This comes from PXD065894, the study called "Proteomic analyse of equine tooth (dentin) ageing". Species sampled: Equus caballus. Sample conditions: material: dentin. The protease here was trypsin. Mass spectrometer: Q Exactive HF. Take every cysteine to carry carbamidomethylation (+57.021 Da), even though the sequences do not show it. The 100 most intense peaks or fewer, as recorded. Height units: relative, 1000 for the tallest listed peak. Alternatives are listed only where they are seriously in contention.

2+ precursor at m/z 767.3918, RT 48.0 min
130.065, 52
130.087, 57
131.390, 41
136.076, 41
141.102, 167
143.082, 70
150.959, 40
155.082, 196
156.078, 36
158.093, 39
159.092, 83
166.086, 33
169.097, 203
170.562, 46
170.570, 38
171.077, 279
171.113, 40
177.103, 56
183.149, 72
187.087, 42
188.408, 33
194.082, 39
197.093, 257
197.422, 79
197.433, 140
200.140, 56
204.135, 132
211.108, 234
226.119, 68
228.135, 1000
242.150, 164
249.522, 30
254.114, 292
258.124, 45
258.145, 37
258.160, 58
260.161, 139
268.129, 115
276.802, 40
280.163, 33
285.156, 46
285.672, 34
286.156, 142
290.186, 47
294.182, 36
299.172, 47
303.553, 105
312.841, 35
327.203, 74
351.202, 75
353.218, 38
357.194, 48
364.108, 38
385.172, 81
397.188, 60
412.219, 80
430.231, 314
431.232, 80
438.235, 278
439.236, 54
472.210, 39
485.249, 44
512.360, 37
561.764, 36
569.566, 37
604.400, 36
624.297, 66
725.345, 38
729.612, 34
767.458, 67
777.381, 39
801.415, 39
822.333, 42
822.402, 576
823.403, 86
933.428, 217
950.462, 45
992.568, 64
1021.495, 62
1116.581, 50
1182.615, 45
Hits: no peptide assigned
Precursor neutral mass: 1532.769 Da